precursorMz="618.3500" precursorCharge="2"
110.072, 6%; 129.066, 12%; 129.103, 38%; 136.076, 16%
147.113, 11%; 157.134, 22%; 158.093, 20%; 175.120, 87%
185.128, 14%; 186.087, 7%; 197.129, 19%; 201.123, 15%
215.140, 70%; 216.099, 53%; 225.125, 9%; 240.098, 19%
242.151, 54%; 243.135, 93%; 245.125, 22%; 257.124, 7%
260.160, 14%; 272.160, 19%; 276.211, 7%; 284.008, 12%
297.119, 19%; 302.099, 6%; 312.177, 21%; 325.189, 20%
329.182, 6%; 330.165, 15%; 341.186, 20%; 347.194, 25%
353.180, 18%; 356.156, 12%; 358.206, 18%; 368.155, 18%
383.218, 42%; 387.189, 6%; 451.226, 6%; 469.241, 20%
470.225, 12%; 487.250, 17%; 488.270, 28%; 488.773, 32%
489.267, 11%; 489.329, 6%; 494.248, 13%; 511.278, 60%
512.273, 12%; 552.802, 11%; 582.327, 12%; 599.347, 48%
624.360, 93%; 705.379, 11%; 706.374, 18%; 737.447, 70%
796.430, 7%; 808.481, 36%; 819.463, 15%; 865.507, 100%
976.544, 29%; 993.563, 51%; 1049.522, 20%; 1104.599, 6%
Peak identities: Imm-H 110.072; int GA 129.066; int AL-CO 157.134; y1-NH3+ 158.093; y1+ 175.120; int AL 185.128; int QG 186.087; a2+ 215.140; b2-H2O+ 225.125; int LQ 242.151; b2+ 243.135; int QGA 257.124; y2+ 312.177; b3-H2O+ 353.180; y3+ 383.218; y9-NH3++ 488.773; y4-NH3+ 494.248; y4+ 511.278; y10-H2O++ 552.802; y5+ 624.360; y6+ 737.447; y7+ 808.481; y8+ 865.507; y9-NH3+ 976.544; y9+ 993.563; y10-H2O+ 1104.599
Best match: IEQGALLQAHR
Reliability: 0.99
Next best: n/a
Chemical formula: C53H90N18O16 | Share of listed intensity explained: 60% | From protein: Exocyst complex component 3 (EXOC3, O60645)

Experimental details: The biological material was derived from Homo sapiens. Acquired with HCD fragmentation.